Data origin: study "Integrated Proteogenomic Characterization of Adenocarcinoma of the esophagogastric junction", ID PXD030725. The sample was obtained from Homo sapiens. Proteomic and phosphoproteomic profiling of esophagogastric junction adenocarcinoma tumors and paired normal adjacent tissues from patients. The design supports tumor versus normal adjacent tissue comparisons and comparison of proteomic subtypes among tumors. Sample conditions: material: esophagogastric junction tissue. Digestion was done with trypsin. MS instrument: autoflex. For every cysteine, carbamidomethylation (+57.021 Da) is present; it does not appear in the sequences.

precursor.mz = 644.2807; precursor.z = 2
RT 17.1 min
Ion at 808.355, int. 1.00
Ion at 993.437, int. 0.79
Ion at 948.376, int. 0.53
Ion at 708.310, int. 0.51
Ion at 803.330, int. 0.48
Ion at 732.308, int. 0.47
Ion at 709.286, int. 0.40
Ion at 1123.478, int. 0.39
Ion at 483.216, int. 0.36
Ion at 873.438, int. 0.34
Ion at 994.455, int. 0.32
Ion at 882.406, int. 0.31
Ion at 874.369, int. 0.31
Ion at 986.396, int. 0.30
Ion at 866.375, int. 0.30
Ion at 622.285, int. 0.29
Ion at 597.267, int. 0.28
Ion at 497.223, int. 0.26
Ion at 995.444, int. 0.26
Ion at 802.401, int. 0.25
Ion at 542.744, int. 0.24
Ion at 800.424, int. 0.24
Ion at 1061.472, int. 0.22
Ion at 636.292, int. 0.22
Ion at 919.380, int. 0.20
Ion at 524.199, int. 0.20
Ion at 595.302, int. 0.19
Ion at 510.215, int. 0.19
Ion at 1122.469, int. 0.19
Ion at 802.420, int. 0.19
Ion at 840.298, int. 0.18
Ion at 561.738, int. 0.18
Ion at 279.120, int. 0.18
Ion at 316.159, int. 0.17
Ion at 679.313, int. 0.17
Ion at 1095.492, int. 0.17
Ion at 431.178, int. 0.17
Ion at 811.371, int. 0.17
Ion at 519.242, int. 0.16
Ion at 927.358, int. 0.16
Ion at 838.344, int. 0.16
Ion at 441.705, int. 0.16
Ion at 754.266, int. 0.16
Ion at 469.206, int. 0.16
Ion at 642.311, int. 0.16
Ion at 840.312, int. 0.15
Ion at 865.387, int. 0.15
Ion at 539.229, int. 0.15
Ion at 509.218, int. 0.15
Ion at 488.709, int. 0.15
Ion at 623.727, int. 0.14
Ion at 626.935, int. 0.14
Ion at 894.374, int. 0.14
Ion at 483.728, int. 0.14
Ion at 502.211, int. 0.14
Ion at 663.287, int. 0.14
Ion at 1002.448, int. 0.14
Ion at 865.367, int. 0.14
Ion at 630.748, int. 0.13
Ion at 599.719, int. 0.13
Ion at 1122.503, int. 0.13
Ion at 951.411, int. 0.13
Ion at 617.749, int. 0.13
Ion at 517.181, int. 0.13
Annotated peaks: [(803.330, "y7"), (874.369, "y8"), (622.285, "b6"), (679.313, "b7"), (808.355, "b8"), (865.387, "b9"), (993.437, "b10"), (497.223, "b10^2+"), (1122.469, "b11"), (561.738, "b11^2+"), (542.744, "y10-NH3^2+"), (488.709, "b10-NH3^2+")]
Best candidate: ADVQAHGEGQEF
Estimated probability: 0.99
Modified residues: none
Molecular formula: C54H78N16O21
Calculated mass: 1286.5527 Da
Error: -4.6 ppm
Cleavages seen: 8 of 11
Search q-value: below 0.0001
Species: Homo sapiens
Termini: one end was not made by the enzyme
Stretches of unproven order: A1-Q4